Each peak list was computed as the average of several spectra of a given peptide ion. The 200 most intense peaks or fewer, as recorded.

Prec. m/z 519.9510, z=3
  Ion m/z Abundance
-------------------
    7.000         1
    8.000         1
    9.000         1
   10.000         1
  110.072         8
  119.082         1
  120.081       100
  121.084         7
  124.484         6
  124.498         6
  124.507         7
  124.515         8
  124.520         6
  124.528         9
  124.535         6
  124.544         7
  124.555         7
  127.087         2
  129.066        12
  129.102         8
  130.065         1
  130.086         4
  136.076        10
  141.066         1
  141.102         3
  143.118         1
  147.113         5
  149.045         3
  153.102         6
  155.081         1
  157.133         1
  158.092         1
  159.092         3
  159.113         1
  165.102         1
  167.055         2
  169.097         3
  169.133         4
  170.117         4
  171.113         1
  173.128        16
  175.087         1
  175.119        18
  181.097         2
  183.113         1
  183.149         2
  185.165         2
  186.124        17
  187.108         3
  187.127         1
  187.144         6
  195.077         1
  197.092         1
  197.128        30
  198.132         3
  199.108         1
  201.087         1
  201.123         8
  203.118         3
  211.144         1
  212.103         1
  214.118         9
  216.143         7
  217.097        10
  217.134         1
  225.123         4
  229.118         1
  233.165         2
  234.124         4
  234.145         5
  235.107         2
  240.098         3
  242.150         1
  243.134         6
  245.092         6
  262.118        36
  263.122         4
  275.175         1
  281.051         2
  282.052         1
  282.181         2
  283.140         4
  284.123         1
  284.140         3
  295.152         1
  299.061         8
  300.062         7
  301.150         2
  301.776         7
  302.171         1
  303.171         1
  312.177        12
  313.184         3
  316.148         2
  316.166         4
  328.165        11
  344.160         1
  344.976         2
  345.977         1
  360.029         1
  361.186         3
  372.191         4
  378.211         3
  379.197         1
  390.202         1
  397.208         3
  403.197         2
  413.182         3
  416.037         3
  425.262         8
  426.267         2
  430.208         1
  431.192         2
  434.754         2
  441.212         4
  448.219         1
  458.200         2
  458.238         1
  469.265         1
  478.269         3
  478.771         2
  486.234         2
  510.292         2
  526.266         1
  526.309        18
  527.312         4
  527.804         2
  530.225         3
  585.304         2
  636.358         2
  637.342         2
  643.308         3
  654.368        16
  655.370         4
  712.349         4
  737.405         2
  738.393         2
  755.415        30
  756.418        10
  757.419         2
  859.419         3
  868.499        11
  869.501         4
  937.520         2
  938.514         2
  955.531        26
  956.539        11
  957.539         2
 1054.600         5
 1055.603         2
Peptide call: EIFNVSLTQTLHR
How sure: 0.99
Chemical formula: C69H112N20O21; Calculated mass: 1556.8311 Da; Intensity explained: 59%; Protein: Protein translocase subunit SecF (secF, P0AG93); Position in protein: 235-247; Order not shown by the fragments: E1-I2
Fragment matches: Imm-H = 110.072 | Imm-F = 120.081 | Imm-F iso1 = 121.084 | y1-17 = 158.092 | internal VS-28 = 159.113 | internal VS-18 = 169.097 | internal SL-28 = 173.128 | y1 = 175.119 | internal SL-18 = 183.113 | internal NV-28 = 186.124 | internal VS = 187.108 | internal NV-28 iso1 = 187.127 | internal SL = 201.123 | internal NV = 214.118 | b2-18 = 225.123 | internal FN-28 = 234.124 | b2 = 243.134 | internal FN = 262.118 | internal FN iso1 = 263.122 | internal NVS-18 = 283.140 | y2-17 = 295.152 | internal NVS = 301.150 | internal SLT = 302.171 | y2 = 312.177 | y2 iso1 = 313.184 | internal FNV = 361.186 | b3-18 = 372.191 | y6(2+) = 378.211 | b3 = 390.202 | y3 = 425.262 | y3 iso1 = 426.267 | y7(2+) = 434.754 | internal FNVS = 448.219 | y8-18(2+) = 469.265 | y8(2+) = 478.269 | y8(2+) iso1 = 478.771 | b4-18 = 486.234 | y4 = 526.309 | y4 iso1 = 527.312 | y9(2+) = 527.804 | b5-18 = 585.304 | y5-18 = 636.358 | y5-17 = 637.342 | y5 = 654.368 | y5 iso1 = 655.370 | y6-18 = 737.405 | y6-17 = 738.393 | y6 = 755.415 | y6 iso1 = 756.418 | y6 iso2 = 757.419 | y7 = 868.499 | y7 iso1 = 869.501 | y8-18 = 937.520 | y8-18 iso1 = 938.514 | y8 = 955.531 | y8 iso1 = 956.539 | y8 iso2 = 957.539 | y9 = 1054.600 | y9 iso1 = 1055.603

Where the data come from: Sampled organism(s): Escherichia coli. MS2 fragmentation method: HCD.